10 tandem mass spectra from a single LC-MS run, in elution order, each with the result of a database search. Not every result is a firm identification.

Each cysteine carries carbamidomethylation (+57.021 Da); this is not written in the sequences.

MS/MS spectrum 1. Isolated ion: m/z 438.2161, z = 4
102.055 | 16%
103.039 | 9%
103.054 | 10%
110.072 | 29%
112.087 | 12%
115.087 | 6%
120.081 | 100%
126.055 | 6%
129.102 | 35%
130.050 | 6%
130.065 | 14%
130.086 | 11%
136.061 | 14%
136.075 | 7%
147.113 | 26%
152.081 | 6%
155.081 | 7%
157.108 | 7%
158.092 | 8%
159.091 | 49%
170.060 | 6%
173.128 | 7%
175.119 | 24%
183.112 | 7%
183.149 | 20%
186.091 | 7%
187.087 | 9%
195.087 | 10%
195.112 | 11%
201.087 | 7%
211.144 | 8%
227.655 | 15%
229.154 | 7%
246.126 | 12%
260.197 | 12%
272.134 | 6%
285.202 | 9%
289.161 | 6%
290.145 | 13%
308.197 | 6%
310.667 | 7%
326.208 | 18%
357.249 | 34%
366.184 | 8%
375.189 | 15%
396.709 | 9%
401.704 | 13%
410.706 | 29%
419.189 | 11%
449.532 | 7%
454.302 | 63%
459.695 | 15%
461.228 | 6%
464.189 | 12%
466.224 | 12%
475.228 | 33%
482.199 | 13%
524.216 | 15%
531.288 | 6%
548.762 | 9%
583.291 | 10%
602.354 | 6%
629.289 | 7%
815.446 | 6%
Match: RKHS(+79.97)EEAEFTPPLK selected as M+1 (99%)
Elemental formula: C74H118N21O26P | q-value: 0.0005 | Measured neutral mass: 1748.835 Da (M+1 peak)
Peak annotations: 120.081 = Imm-F; 454.302 = y4; 129.102 = y1-H2O; 357.249 = y3; 475.228 = b8-H3PO4++; 110.072 = Imm-H; 410.706 = b7-H3PO4++; 147.113 = y1; 183.149 = internal PL-CO; 102.055 = Imm-E; 375.189 = b6-H3PO4++; 459.695 = b7++; 524.216 = b8++; 227.655 = y4++; 260.197 = y2; 112.087 = Imm-R-NH3; 195.112 = internal PP; 130.086 = y1-NH3; 548.762 = b9-H3PO4++; 285.202 = b2; 211.144 = internal PL; 201.087 = internal EA; 310.667 = b5-H3PO4++; 308.197 = internal PPL

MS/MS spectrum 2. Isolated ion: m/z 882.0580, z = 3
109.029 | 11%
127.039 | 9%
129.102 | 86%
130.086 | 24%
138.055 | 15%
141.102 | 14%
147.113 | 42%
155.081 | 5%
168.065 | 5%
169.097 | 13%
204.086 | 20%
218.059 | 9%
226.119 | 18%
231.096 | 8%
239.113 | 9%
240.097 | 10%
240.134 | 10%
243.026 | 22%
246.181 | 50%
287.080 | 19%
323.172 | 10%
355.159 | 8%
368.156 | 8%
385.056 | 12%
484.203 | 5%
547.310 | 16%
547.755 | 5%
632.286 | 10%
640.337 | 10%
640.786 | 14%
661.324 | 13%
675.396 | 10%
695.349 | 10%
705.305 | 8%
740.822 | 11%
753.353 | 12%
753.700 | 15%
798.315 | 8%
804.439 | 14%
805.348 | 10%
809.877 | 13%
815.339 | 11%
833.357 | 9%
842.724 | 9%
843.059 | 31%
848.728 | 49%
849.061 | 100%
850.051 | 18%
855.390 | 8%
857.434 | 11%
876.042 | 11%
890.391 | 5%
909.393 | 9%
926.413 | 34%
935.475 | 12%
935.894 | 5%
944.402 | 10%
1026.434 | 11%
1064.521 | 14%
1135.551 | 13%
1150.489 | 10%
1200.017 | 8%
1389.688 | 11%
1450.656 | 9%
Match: CGS(+79.97)PREEKPAGEEAEMEKATEVK selected as M+2 (99%)
Elemental formula: C104H173N30O44PS2 | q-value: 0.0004 | Measured neutral mass: 2643.152 Da (M+2 peak)
Peak annotations: 849.061 = parent-H3PO4+++ 13C; 129.102 = y1-H2O; 246.181 = y2; 848.728 = parent-H3PO4+++; 147.113 = y1; 926.413 = b8-H3PO4; 130.086 = y1-NH3; 287.080 = b3-H3PO4; 226.119 = internal PAG; 547.310 = y5; 804.439 = y7; 1064.521 = y9; 640.786 = b12-H3PO4++; 1135.551 = y10; 809.877 = y15++; 385.056 = b3; 935.475 = y8; 740.822 = b14-H3PO4++; 675.396 = y6; 805.348 = b15-H3PO4++; 640.337 = internal PREEK; 218.059 = b2; 1450.656 = y13; 798.315 = b7-H3PO4; 355.159 = internal PAGE; 705.305 = b13-H3PO4++; 547.755 = b10-H3PO4++; 484.203 = internal PAGEE

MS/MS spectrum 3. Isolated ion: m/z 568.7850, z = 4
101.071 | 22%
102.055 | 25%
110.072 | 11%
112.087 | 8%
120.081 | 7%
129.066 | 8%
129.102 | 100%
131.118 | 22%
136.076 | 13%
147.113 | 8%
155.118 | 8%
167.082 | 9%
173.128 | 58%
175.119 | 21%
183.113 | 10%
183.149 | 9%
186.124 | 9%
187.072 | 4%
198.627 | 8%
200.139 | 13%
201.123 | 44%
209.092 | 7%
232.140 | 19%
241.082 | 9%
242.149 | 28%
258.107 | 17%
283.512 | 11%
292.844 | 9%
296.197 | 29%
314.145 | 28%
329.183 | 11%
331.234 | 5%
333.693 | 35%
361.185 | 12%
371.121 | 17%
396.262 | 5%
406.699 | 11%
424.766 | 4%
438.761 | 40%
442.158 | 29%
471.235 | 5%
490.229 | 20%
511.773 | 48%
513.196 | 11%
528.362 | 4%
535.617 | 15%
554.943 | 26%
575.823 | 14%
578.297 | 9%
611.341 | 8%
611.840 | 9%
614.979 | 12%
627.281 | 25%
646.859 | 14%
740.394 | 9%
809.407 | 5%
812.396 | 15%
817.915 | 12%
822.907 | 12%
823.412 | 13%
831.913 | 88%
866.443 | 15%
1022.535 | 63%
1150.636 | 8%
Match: LSLQPS(+79.97)SGEAAKPLGKHEEGR selected as M+1 (50%); else LSLQPSS(+79.97)GEAAKPLGKHEEGR selected as M+1 (45%)
The doubt is over which residue is modified.
Measured neutral mass: 2271.111 Da (M+1 peak)
Peak annotations (best match): 1022.535 = y9; 173.128 = a2; 511.773 = y9++; 201.123 = b2; 296.197 = b3-H2O; 314.145 = y5++; 242.149 = internal LQ; 627.281 = y5; 102.055 = Imm-E; 101.071 = Imm-Q; 175.119 = y1; 490.229 = y4; 232.140 = y2; 258.107 = internal GEA; 812.396 = y7; 866.443 = y17-H3PO4++; 575.823 = y10++; 646.859 = y12++; 823.412 = b16++ 13C; 200.139 = internal AK; 361.185 = y3; 817.915 = y16-H3PO4++; 822.907 = b16++; 329.183 = internal SLQ; 110.072 = Imm-H; 406.699 = y7++; 183.113 = b2-H2O; 186.124 = internal GK; 611.840 = y11++ 13C; 611.341 = y11++; 112.087 = Imm-R-NH3; 1150.636 = y10; 396.262 = internal KPLG; 187.072 = internal GE

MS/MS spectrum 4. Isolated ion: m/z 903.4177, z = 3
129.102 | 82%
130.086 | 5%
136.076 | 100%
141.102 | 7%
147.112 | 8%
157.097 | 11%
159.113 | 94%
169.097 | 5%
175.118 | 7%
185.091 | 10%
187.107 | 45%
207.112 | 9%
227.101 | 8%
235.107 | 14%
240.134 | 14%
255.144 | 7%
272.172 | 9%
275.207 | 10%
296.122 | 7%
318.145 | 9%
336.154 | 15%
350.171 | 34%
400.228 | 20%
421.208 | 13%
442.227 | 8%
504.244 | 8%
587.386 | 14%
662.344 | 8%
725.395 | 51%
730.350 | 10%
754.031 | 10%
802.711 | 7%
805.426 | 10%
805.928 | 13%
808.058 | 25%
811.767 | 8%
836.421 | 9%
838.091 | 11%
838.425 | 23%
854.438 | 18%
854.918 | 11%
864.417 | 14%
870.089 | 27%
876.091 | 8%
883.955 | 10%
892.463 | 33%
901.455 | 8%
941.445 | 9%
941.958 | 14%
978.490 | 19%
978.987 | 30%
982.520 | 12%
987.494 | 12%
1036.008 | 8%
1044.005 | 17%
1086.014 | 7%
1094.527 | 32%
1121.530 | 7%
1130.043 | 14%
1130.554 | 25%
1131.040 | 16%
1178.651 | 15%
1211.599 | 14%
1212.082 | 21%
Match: SVYATMGDHENRS(+79.97)PVKEPVEQPR selected as M+2 (99%)
Elemental formula: C111H177N34O41PS | Measured neutral mass: 2707.231 Da (M+2 peak)
Peak annotations: 136.076 = Imm-Y; 159.113 = a2; 725.395 = y6; 187.107 = b2; 350.171 = b3; 892.463 = y15-H3PO4++; 1094.527 = y19-H3PO4++; 978.987 = y17-H3PO4++ 13C; 870.089 = parent-H3PO4+++; 1130.554 = y20-H3PO4++ 13C; 400.228 = y3; 978.490 = y17-H3PO4++; 854.438 = y7; 1044.005 = y18-H3PO4++; 1178.651 = y10; 336.154 = internal YAT; 864.417 = y14-NH3++; 235.107 = internal YA; 1211.599 = y21-H3PO4++; 1130.043 = y20-H3PO4++; 421.208 = b4; 982.520 = y8; 272.172 = y2; 836.421 = y7-H2O; 318.145 = internal YAT-H2O; 207.112 = internal YA-CO; 941.445 = y15++; 504.244 = b5-H2O; 227.101 = internal EP; 255.144 = y2-NH3; 175.118 = y1; 169.097 = b2-H2O

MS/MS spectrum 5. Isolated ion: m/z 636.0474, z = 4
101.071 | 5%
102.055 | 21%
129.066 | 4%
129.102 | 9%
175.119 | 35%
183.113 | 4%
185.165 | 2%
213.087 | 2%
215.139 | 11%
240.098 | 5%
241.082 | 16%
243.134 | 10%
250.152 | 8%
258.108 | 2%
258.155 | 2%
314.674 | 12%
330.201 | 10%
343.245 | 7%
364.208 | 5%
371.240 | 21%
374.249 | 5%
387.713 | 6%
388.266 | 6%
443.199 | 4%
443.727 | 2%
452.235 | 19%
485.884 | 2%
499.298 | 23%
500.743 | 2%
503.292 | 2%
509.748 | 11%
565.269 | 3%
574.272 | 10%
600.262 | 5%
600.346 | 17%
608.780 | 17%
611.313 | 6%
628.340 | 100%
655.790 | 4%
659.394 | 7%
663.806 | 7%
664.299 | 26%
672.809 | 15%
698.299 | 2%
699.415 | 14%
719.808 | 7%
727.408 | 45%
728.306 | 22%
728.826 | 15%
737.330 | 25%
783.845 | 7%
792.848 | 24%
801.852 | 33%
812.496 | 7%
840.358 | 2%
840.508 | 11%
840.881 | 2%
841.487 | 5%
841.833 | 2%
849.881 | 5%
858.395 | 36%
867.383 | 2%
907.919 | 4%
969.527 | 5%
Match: no reliable match
Measured neutral mass: 2540.160 Da

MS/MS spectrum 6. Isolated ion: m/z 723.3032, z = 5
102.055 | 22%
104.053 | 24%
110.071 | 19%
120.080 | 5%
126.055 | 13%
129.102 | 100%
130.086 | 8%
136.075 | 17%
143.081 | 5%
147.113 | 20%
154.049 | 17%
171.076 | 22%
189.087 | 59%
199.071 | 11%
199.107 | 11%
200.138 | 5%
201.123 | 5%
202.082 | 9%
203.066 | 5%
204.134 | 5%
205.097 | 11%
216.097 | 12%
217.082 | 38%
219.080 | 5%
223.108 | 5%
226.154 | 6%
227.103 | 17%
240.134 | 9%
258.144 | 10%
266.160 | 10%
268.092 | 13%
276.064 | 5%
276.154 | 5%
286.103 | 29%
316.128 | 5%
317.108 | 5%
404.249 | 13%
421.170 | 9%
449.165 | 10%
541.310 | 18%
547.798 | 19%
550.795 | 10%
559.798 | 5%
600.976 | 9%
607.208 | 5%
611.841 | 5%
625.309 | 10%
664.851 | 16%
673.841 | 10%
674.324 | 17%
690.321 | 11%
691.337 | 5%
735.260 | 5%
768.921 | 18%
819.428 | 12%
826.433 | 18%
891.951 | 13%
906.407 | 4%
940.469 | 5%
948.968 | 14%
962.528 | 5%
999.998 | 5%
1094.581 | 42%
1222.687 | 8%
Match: SES(+79.97)YSEDKCDMDSTNMDSNLKPEEVVHKEK selected as M+1 (35%); else SESYSEDKCDMDS(+79.97)TNMDSNLKPEEVVHKEK selected as M+1 (20%); else SESYS(+79.97)EDKCDMDSTNMDSNLKPEEVVHKEK selected as M+1 (20%); else SESYSEDKCDMDST(+79.97)NMDSNLKPEEVVHKEK selected as M+1 (5%)
The doubt is over which residue is modified.
Measured neutral mass: 3611.480 Da (M+1 peak)
Peak annotations (best match): 129.102 = y1-H2O; 189.087 = a2; 1094.581 = y9; 217.082 = b2; 286.103 = b3-H3PO4; 104.053 = Imm-M; 102.055 = Imm-E; 147.113 = y1; 110.071 = Imm-H; 547.798 = y9++; 768.921 = y13++; 541.310 = y4; 826.433 = y14++; 227.103 = internal PE; 136.075 = Imm-Y; 948.968 = y16++; 404.249 = y3; 891.951 = y15++; 216.097 = internal TN; 199.071 = b2-H2O; 199.107 = internal PE-CO; 266.160 = internal HK; 449.165 = b4-H3PO4; 258.144 = y2-H2O; 202.082 = internal SN; 130.086 = y1-NH3; 1222.687 = y10; 226.154 = internal KP; 276.154 = y2; 611.841 = y10++; 203.066 = internal DS; 691.337 = internal PEEVVH; 276.064 = internal CD; 317.108 = internal DSN; 940.469 = y16-NH3++

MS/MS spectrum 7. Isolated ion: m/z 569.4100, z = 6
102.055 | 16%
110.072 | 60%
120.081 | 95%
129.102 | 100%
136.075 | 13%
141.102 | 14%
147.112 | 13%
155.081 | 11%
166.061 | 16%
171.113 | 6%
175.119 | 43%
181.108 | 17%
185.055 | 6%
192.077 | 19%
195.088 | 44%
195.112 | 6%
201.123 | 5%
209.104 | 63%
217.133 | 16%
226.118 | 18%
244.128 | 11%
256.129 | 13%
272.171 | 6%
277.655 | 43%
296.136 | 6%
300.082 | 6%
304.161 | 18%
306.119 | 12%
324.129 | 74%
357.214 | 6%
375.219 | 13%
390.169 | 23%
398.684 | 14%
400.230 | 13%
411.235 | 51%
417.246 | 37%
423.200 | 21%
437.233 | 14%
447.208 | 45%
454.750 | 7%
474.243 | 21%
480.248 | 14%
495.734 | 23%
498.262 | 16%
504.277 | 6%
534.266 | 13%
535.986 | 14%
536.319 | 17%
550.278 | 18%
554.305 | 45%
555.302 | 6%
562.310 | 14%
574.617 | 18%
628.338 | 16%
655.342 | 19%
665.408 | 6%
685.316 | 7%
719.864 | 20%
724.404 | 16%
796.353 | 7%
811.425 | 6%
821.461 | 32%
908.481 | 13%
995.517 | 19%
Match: AHSEKDQPPFGDS(+79.97)DDS(+79.97)VEADKSSPGIHLER selected as M+1 (99%)
Elemental formula: C136H210N40O59P2 | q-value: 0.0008 | Measured neutral mass: 3410.416 Da (M+1 peak)
Peak annotations: 120.081 = Imm-F; 209.104 = b2; 110.072 = Imm-H; 411.235 = y7++; 447.208 = b8++; 554.305 = y4; 175.119 = y1; 277.655 = y4++; 417.246 = y3; 821.461 = y7; 495.734 = b9++; 390.169 = b7-NH3++; 719.864 = y13++; 995.517 = y9; 655.342 = y12++; 226.118 = internal QP; 304.161 = y2; 181.108 = a2; 724.404 = y6; 102.055 = Imm-E; 498.262 = y9++; 562.310 = y10++; 398.684 = b7++; 480.248 = y13+++; 437.233 = y12+++; 908.481 = y8; 375.219 = y10+++; 244.128 = internal KD; 155.081 = internal PG; 796.353 = b7; 454.750 = y8++; 296.136 = b3; 171.113 = internal GI; 195.112 = internal PP

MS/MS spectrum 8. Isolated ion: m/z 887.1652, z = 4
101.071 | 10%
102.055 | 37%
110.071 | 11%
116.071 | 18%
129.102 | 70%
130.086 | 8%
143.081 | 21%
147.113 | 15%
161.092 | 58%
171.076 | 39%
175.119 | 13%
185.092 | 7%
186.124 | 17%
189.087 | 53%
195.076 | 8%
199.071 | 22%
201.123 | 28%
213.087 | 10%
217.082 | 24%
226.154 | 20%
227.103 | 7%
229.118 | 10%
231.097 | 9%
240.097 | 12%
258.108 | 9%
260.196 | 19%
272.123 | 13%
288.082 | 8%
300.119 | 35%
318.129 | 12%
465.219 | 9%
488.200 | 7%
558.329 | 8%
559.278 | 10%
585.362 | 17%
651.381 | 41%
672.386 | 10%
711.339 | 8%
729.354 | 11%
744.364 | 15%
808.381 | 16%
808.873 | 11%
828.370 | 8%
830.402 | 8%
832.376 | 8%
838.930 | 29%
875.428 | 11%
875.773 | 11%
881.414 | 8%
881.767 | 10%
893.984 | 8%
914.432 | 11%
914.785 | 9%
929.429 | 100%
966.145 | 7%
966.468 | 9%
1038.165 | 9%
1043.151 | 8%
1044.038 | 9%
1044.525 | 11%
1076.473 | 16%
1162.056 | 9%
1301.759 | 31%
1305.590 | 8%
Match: TSETDDGVVGKS(+79.97)SDGEDEQQVPKGPIHSPVELK selected as M+1 (40%); else TSETDDGVVGKSS(+79.97)DGEDEQQVPKGPIHSPVELK selected as M+1 (30%); else TSET(+79.97)DDGVVGKSSDGEDEQQVPKGPIHSPVELK selected as M+1 (15%)
The doubt is over which residue is modified.
Measured neutral mass: 3544.632 Da (M+1 peak)
Peak annotations (best match): 129.102 = y1-H2O; 161.092 = a2; 189.087 = b2; 651.381 = y12++; 171.076 = b2-H2O; 102.055 = Imm-E; 300.119 = b3-H2O; 1301.759 = y12; 260.196 = y2; 585.362 = y5; 147.113 = y1; 272.123 = internal DGV; 318.129 = b3; 110.071 = Imm-H; 101.071 = Imm-Q; 672.386 = y6; 1044.038 = y19++; 130.086 = y1-NH3; 288.082 = internal DDG; 966.145 = y27+++

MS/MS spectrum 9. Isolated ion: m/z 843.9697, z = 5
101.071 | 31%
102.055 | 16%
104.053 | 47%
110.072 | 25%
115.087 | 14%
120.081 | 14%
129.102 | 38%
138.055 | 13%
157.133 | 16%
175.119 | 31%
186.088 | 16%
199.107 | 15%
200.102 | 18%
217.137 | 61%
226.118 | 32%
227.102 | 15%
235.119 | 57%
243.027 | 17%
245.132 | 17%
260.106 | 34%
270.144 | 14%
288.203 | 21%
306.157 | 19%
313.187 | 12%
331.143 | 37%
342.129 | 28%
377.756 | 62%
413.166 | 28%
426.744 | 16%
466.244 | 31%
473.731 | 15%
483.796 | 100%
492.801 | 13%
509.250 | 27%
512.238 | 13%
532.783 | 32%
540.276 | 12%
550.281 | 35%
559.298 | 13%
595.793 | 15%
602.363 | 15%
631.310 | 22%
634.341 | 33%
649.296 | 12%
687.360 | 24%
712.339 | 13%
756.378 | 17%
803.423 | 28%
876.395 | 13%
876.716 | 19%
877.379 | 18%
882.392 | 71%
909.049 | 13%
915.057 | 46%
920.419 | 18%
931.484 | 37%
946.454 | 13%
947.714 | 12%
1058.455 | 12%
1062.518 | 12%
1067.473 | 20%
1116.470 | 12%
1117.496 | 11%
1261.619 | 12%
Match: MLPHAPGVQMQAIPEDAVHEDS(+79.97)GDEDGEDPDKRIS(+79.97)IR selected as M+1 (90%)
Elemental formula: C169H270N50O68P2S2 | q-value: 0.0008 | Measured neutral mass: 4214.812 Da (M+1 peak)
Peak annotations: 483.796 = y8-H3PO4++; 377.756 = y6-H3PO4++; 217.137 = a2; 235.119 = internal PH; 104.053 = Imm-M; 331.143 = internal MQA; 931.484 = b9; 550.281 = b5; 260.106 = internal QM; 634.341 = y11-H3PO4++; 226.118 = internal APG; 532.783 = y8++; 175.119 = y1; 466.244 = b9++; 101.071 = Imm-Q; 413.166 = internal PEDA; 803.423 = b8; 342.129 = internal PED; 110.072 = Imm-H; 631.310 = b12++; 288.203 = y2; 306.157 = internal PHA; 200.102 = internal QA; 756.378 = y13-H3PO4++; 245.132 = b2; 426.744 = y6++; 102.055 = Imm-E; 227.102 = internal PE; 595.793 = b11++; 199.107 = internal PE-CO; 559.298 = internal PHAPGV; 512.238 = internal PEDAV; 649.296 = internal PEDAVH; 1116.470 = y19-H3PO4++; 313.187 = internal QAI; 1062.518 = b10; 947.714 = y24+++; 1261.619 = b12

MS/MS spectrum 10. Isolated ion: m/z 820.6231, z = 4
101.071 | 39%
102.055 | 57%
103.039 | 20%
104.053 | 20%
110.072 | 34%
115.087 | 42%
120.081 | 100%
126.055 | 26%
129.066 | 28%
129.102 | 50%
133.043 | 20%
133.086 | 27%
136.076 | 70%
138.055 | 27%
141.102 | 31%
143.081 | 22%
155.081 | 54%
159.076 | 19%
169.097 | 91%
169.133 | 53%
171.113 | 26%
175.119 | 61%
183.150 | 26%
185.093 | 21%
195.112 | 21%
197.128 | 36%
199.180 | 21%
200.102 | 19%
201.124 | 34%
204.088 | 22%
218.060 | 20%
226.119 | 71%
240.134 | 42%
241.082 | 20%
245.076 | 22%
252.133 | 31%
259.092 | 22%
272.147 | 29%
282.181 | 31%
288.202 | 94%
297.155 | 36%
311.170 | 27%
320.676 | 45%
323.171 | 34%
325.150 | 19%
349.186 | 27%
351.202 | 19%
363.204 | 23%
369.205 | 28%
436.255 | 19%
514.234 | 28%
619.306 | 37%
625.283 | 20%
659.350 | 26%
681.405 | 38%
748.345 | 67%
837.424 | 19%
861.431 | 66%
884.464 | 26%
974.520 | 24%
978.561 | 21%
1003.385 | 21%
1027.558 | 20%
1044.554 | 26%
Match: CGLGQENS(+79.97)DNEHLVENEVSLLLEESDLR selected as M+1 (60%); else CGLGQENSDNEHLVENEVS(+79.97)LLLEESDLR selected as M+1 (30%)
The doubt is over which residue is modified.
Measured neutral mass: 3278.463 Da (M+1 peak)
Peak annotations (best match): 288.202 = y2; 748.345 = y6; 861.431 = y7; 175.119 = y1; 102.055 = Imm-E; 101.071 = Imm-Q; 619.306 = y5; 110.072 = Imm-H; 974.520 = y8; 1003.385 = b17++; 133.043 = a1; 218.060 = b2

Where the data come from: Sample source (organism): Homo sapiens. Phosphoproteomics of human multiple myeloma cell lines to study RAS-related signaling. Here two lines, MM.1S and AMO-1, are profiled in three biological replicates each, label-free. Sample conditions: health: multiple myeloma; strain: AMO-1; extract: phosphopeptide enrichment (Fe3+-IMAC). The proteins were cleaved with trypsin. Fragmentation by HCD; spectra measured on Q Exactive Plus.